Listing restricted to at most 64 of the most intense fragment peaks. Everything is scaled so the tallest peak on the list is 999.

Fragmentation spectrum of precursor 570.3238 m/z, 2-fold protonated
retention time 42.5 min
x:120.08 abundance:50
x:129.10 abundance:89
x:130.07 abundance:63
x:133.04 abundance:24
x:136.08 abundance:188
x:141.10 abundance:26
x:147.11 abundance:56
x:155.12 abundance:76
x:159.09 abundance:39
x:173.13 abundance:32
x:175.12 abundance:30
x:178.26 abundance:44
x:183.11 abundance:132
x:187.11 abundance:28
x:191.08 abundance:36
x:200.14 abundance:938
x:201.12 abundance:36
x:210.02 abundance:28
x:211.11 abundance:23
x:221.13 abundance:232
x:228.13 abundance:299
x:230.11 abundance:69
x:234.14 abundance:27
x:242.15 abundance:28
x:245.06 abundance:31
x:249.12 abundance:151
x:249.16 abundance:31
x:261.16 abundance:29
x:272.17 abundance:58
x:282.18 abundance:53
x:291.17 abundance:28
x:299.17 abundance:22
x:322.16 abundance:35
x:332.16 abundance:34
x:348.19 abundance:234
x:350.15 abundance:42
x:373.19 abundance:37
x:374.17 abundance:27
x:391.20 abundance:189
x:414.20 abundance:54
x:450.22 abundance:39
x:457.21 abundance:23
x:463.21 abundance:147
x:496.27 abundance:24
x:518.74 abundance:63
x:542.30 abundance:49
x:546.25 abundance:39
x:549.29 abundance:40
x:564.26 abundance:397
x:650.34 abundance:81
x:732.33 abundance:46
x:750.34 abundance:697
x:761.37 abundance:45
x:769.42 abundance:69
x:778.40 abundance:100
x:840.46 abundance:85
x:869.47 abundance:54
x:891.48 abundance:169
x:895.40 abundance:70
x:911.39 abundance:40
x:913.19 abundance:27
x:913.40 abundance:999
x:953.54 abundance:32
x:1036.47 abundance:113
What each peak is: 230.11 y2 +PN, 414.20 y4 +PS, 542.30 y5 +K, 769.42 y7 +NL, 840.46 y8 +A, 953.54 y9 +L, 187.11 b2 +VS, 282.18 b3-H2O
Leading candidate: VSLANLKPSPN - moderate, 80%
Observed mass: 1138.633 Da

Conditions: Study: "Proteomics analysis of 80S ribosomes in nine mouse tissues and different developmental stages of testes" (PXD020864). The sample material stems from Mus musculus. Sample details: material: kidney; time: adult; extract: 80S ribosome (monosome) proteins. The enzyme used for digestion was trypsin. MS2 spectra: HCD, acquired on Orbitrap Fusion Lumos.